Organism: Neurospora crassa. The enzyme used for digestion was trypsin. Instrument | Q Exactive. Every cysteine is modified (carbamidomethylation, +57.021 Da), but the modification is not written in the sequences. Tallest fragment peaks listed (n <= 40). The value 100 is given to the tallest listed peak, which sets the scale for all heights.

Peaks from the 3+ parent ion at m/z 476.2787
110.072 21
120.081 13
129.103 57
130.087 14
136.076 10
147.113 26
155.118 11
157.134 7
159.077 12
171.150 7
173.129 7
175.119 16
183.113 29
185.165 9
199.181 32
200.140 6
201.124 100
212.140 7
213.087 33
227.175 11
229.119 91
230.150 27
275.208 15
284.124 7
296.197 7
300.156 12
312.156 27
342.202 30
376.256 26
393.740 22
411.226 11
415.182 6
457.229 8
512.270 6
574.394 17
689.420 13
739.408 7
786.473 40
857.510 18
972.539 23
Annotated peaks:
y1 +K 147.113
y2 +K 275.208
y3 +T 376.256
y5 +VV 574.394
y6 +D 689.420
y7 +P 786.473
y7++ 393.740
y8 +A 857.510
y9 +D 972.539
b2 +ID 229.119
b3 +L 342.202
y1-H2O 129.103
y1-NH3 130.087
a2 201.124
LL-CO internal 199.181
TK-H2O internal 212.140
PD internal 213.087
LL internal 227.175
TK internal 230.150
DAP internal 284.124
LDA internal 300.156
PDV internal 312.156
PDVV internal 411.226
DLLD internal 457.229
PDVVT internal 512.270
Best candidate: IDLLDAPDVVTKK
Confidence: 99%
Modifications: none | Molecular formula: C64H111N15O21 | Error: +4.5 ppm | Matched intensity: 80% | Backbone bonds with an ion: 10 of 12 | Organism: Neurospora crassa | Measured neutral mass: 1425.814 Da | Order not shown by the fragments: I1-D2